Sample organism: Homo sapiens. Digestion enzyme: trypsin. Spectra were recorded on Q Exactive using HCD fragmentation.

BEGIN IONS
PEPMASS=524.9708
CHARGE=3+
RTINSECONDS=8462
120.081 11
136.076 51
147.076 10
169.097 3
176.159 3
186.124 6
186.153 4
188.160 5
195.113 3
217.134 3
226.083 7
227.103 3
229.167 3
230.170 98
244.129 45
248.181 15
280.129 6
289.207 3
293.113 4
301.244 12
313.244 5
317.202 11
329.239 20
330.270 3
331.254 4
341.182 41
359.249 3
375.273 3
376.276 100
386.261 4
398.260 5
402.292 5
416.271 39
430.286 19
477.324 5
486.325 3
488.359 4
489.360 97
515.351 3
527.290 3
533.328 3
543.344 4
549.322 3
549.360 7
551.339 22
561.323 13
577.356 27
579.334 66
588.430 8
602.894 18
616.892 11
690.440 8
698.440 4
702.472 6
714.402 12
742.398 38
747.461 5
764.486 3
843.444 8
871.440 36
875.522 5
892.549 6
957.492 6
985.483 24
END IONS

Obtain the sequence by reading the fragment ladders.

The uncharged mass of the precursor at m/z 524.9708 (3+) is 1571.891 Da.

y ladder, starting at 19.018 for water plus a proton, read from the C-terminus:
y1 376.276: +357.258 = K(+229.16)
y2 489.360: +113.084 = L/I
y3 588.430: +99.070 = V
y4 702.472: +114.042 = N
Beyond the last y ion, up to the whole peptide (MH+): 870.43 = a gap, left open

Here is the b series, read from the N-terminus and starting from a proton (1.007):
b1 329.239: +328.232 = V with the terminal +229.16
b2 416.271: +87.032 = S
b3 579.334: +163.063 = Y
b4 742.398: +163.064 = Y
b5 871.440: +129.042 = E
b6 985.483: +114.043 = N
Last b ion to whole peptide (MH+, less water): 569.40 = a gap, left open

The matched peptide reads (tmt)-VSYYENVIK(tmt) and has a calculated mass of 1571.896 Da. Caveat: nothing in these steps tells L from I.

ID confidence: secure, 99%
Peak annotations: 136.076: imm(Y), 230.170: cleaved tag, 293.113: int(YE), 301.244: a1, 329.239: b1, 359.249: y1-NH3, 376.276: y1, 398.260: b2-H2O, 416.271: b2, 489.360: y2, 551.339: a3, 561.323: b3-H2O, 579.334: b3, 588.430: y3, 702.472: y4, 714.402: a4, 742.398: b4, 843.444: a5, 871.440: b5, 957.492: a6, 985.483: b6